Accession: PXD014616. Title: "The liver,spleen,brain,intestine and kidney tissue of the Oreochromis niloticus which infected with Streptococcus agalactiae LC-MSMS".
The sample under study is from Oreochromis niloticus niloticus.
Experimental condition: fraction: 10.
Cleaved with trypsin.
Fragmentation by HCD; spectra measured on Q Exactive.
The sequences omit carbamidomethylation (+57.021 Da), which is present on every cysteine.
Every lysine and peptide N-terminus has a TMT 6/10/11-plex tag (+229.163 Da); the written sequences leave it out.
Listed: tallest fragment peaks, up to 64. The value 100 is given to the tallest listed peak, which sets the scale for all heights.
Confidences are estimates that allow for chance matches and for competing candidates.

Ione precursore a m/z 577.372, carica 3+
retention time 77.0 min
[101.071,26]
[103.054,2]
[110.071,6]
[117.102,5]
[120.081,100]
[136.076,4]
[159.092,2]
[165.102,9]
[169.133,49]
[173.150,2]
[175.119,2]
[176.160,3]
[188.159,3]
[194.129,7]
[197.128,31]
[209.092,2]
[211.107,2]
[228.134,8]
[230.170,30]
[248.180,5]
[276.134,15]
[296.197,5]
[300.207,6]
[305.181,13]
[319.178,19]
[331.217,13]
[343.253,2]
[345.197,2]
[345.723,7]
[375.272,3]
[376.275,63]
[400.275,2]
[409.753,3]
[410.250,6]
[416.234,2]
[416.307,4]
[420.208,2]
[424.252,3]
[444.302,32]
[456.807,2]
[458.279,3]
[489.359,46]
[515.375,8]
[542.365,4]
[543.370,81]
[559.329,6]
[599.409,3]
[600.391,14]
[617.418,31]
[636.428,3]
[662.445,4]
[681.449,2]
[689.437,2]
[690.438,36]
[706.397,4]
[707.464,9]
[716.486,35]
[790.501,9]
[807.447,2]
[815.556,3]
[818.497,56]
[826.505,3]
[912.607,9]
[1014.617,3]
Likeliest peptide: TLVFQPVVQLK (99%)
Mods: only the fixed ones
Molecular formula: C77[13C]8H142N16[15N]2O19
Bonds covered: 10 of 10
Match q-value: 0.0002
Order taken from the database: none
Annotation:
[101.071,26] immonium Q
[103.054,2] none
[110.071,6] none
[117.102,5] none
[120.081,100] immonium F
[136.076,4] none
[159.092,2] none
[165.102,9] none
[169.133,49] internal PV-CO
[173.150,2] none
[175.119,2] none
[176.160,3] none
[188.159,3] none
[194.129,7] none
[197.128,31] internal PV
[209.092,2] none
[211.107,2] none
[228.134,8] internal VQ
[230.170,30] intact tag
[248.180,5] none
[276.134,15] internal FQ
[296.197,5] internal PVV
[300.207,6] none
[305.181,13] none
[319.178,19] none
[331.217,13] b(1)
[343.253,2] none
[345.197,2] none
[345.723,7] none
[375.272,3] none
[376.275,63] y(1)
[400.275,2] none
[409.753,3] none
[410.250,6] none
[416.234,2] none
[416.307,4] a(2)
[420.208,2] none
[424.252,3] internal QPVV
[444.302,32] b(2)
[456.807,2] y(6)++
[458.279,3] none
[489.359,46] y(2)
[515.375,8] a(3)
[542.365,4] none
[543.370,81] b(3)
[559.329,6] none
[599.409,3] y(3)-H2O
[600.391,14] y(3)-NH3
[617.418,31] y(3)
[636.428,3] none
[662.445,4] a(4)
[681.449,2] none
[689.437,2] none
[690.438,36] b(4)
[706.397,4] none
[707.464,9] none
[716.486,35] y(4)
[790.501,9] a(5)
[807.447,2] none
[815.556,3] y(5)
[818.497,56] b(5)
[826.505,3] none
[912.607,9] y(6)
[1014.617,3] b(7)